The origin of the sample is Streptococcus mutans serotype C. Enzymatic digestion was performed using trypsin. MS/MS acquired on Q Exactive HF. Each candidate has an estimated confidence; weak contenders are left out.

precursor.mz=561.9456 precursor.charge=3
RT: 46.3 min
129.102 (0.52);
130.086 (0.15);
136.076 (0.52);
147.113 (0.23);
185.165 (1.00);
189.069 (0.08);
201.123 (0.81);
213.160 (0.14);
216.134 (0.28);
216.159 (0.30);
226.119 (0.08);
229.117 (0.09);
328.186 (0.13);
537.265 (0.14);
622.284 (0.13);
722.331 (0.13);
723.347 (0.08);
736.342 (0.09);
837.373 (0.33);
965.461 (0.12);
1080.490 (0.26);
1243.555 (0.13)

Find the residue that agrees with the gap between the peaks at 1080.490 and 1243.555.
The distance between the peaks is 163.065, which fits the residue mass of tyrosine (Y), 163.063.

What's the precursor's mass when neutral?
(m/z − 1.00728) × 3 = 1682.815 Da.

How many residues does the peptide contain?
14 residues in total.

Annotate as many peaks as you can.
129.102: y1-H2O | 130.086: y1-NH3 | 136.076: imm Y | 147.113: y1 | 185.165: a2 | 201.123: internal DI-CO | 213.160: b2 | 229.117: internal DI | 328.186: b3 | 537.265: y4 | 622.284: y10++ | 736.342: y12++ | 837.373: y7 | 965.461: y8 | 1080.490: y9 | 1243.555: y10

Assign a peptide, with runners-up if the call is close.
LVDIYDKDGQFNEK
How sure: 0.99
Runners-up: none

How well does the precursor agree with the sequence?
Calc. m/z 561.9457, error -0.1 ppm.

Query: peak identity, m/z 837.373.
At m/z 837.373 the ion is y7, which denotes the last 7 residues (DGQFNEK), charge 1+.

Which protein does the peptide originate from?
Signal recognition particle receptor FtsY (ftsY, Q8CWX8), residues 274 to 287.